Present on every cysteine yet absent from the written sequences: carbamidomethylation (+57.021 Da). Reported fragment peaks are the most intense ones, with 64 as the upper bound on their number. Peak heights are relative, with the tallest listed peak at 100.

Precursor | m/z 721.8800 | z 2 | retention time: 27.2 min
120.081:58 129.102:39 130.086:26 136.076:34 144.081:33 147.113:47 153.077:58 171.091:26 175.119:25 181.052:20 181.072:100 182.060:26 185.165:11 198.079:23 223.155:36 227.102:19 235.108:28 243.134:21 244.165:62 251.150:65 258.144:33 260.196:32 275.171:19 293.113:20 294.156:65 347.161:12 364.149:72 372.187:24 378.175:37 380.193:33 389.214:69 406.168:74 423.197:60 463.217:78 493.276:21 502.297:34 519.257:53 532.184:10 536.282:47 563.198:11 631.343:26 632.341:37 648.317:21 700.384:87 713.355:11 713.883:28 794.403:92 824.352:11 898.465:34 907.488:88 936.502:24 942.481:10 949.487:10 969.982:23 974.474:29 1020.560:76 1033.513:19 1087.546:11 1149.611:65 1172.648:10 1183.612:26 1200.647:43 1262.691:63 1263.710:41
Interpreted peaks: 147.11 -> y(1) +K, 275.17 -> y(2) +Q, 389.21 -> y(3) +N, 502.30 -> y(4) +I, 631.34 -> y(5) +E, 794.40 -> y(6) +Y, 907.49 -> y(7) +I, 1020.56 -> y(8) +I, 1149.61 -> y(9) +E, 1262.69 -> y(10) +L, 181.07 -> b(1) +[+43.0058]-H, 294.16 -> b(2) +L, 423.20 -> b(3) +E, 536.28 -> b(4) +I, 129.10 -> y(1)-H2O, 130.09 -> y(1)-NH3, 258.14 -> y(2)-NH3, 372.19 -> y(3)-NH3, 153.08 -> a(1), 243.13 -> int LE, 293.11 -> int YE, 136.08 -> immonium Y
Proposed peptide: [+43.0058]-HLEIIYEINQK
Match confidence: highly likely
Chemical formula: C65H103N17O20
Explained intensity: 45%
Bond coverage: 10 of 10
Source protein: Glycogen phosphorylase, liver form (PYGL, P06737)
Location: 400-410
Taxon: Homo sapiens
Order not shown by the fragments: none

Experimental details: Source organism: Homo sapiens. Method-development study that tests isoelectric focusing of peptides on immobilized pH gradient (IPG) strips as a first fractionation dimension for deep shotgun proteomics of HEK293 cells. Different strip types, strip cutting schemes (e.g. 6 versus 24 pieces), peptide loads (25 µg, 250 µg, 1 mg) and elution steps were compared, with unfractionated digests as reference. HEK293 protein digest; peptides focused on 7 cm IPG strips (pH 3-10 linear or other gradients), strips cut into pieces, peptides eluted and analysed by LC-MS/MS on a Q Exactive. The enzyme used for digestion was trypsin. Fragmentation was carried out by HCD.